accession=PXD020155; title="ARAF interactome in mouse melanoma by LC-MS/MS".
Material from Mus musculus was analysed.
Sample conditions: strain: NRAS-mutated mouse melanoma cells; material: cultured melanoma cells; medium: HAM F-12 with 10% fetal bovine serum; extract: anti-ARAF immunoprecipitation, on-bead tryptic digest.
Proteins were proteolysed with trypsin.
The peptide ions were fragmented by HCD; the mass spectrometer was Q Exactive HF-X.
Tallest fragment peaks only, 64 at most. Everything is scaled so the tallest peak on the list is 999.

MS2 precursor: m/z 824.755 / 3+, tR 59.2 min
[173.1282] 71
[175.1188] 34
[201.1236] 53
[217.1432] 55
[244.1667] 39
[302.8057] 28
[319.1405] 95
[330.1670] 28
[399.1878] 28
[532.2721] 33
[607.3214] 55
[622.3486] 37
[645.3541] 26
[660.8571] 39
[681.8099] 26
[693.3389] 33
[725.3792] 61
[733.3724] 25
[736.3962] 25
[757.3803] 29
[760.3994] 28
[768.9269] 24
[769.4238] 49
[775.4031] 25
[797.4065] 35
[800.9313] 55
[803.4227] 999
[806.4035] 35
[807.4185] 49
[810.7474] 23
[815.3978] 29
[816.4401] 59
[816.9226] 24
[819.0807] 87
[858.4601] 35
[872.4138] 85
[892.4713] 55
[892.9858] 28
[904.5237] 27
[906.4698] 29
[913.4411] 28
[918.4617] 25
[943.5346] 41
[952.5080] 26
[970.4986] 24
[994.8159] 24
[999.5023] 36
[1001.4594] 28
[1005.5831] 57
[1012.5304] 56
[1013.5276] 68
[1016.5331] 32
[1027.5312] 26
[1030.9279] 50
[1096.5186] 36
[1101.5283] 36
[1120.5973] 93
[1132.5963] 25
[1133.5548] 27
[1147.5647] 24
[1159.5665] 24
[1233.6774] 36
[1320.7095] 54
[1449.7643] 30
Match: RAGELTEDEVERVITIM[Oxidation]QNPR, 90%
Theoretical neutral mass: 2471.2438 Da
Explained intensity: 42%
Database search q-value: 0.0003
Neutral mass: 2471.243 Da
Peak identities: 175.1188 -> y1 | 622.3486 -> y10++ | 693.3389 -> b12++ | 736.3962 -> y12++ | 757.3803 -> b7 | 768.9269 -> y13-CH4SO++ | 800.9313 -> y13++ | 803.4227 -> p-CH4SO+++ | 819.0807 -> p-NH3+++ | 872.4138 -> b8 | 906.4698 -> b16++ | 970.4986 -> y8-H2O | 1001.4594 -> b9